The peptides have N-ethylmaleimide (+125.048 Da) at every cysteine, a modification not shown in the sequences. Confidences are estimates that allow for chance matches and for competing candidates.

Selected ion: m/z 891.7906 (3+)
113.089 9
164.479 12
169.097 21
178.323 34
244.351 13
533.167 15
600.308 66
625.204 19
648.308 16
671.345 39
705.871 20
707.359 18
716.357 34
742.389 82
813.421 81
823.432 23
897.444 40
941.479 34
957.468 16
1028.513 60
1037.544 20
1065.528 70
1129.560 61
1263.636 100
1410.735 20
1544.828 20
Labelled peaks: 1263.636 = b13 | 742.389 = y7 | 813.421 = y8 | 1065.528 = b11 | 600.308 = y5 | 1129.560 = y11 | 1028.513 = y10 | 897.444 = b9 | 671.345 = y6 | 941.479 = y9 | 823.432 = b17++ | 169.097 = internal PA | 1037.544 = a11 | 705.871 = y14++ | 1410.735 = y14 | 707.359 = b15-H2O++
Rank 1: LRDGPAASEPAPTPALTSQAAAPQAER (90%)
Mods: none
Formula: C113H185N35O40
Precursor mass error: -0.7 ppm
Explained intensity: 80%
Neutral mass: 2672.350 Da
Order not fixed by the main ion series: L1-E9, P10-A11, P12-T13, P14-L16, P23-R27

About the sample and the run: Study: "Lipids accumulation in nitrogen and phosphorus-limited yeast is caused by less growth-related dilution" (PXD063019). Organisms in this study: Yarrowia lipolytica and Rhodotorula toruloides. Sample details: strain: IFO0880; material: cells; method: label-free data-dependent acquisition, Orbitrap Fusion Lumos. Peptides were generated by digestion with trypsin. Fragmented using HCD.